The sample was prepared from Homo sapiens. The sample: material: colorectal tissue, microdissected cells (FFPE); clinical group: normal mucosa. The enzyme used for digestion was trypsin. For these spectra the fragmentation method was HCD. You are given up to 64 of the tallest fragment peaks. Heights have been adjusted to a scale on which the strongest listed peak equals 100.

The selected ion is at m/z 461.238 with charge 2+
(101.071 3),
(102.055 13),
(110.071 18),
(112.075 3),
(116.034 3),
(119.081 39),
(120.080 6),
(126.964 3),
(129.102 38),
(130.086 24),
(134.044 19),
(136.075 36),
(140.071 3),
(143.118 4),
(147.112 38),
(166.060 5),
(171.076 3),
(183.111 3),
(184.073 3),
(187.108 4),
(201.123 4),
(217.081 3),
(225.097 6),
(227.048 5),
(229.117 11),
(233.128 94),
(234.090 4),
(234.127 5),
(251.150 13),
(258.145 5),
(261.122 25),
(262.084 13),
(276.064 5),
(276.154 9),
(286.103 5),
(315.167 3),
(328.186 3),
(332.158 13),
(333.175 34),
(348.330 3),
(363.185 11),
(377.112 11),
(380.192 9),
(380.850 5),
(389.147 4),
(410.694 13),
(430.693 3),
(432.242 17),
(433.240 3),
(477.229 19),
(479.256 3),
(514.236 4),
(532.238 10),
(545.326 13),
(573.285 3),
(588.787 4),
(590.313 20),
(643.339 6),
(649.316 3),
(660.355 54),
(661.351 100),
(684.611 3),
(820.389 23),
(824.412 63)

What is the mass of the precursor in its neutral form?
920.461 Da = 2 × (m/z − 1.00728).

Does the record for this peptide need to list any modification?
Nope.

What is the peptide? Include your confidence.
PYALNSEK
Certainty: confident

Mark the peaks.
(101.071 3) n/a,
(102.055 13) Imm-E,
(110.071 18) n/a,
(112.075 3) n/a,
(116.034 3) n/a,
(119.081 39) n/a,
(120.080 6) n/a,
(126.964 3) n/a,
(129.102 38) y1-H2O,
(130.086 24) y1-NH3,
(134.044 19) n/a,
(136.075 36) Imm-Y,
(140.071 3) n/a,
(143.118 4) n/a,
(147.112 38) y1,
(166.060 5) n/a,
(171.076 3) n/a,
(183.111 3) n/a,
(184.073 3) n/a,
(187.108 4) n/a,
(201.123 4) n/a,
(217.081 3) int(SE),
(225.097 6) n/a,
(227.048 5) n/a,
(229.117 11) n/a,
(233.128 94) a2,
(234.090 4) n/a,
(234.127 5) n/a,
(251.150 13) n/a,
(258.145 5) y2-H2O,
(261.122 25) b2,
(262.084 13) n/a,
(276.064 5) n/a,
(276.154 9) y2,
(286.103 5) n/a,
(315.167 3) int(LNS),
(328.186 3) n/a,
(332.158 13) b3,
(333.175 34) n/a,
(348.330 3) n/a,
(363.185 11) y3,
(377.112 11) n/a,
(380.192 9) n/a,
(380.850 5) n/a,
(389.147 4) n/a,
(410.694 13) n/a,
(430.693 3) n/a,
(432.242 17) n/a,
(433.240 3) n/a,
(477.229 19) y4,
(479.256 3) n/a,
(514.236 4) n/a,
(532.238 10) n/a,
(545.326 13) n/a,
(573.285 3) y5-NH3,
(588.787 4) n/a,
(590.313 20) y5,
(643.339 6) y6-H2O,
(649.316 3) n/a,
(660.355 54) n/a,
(661.351 100) y6,
(684.611 3) n/a,
(820.389 23) n/a,
(824.412 63) y7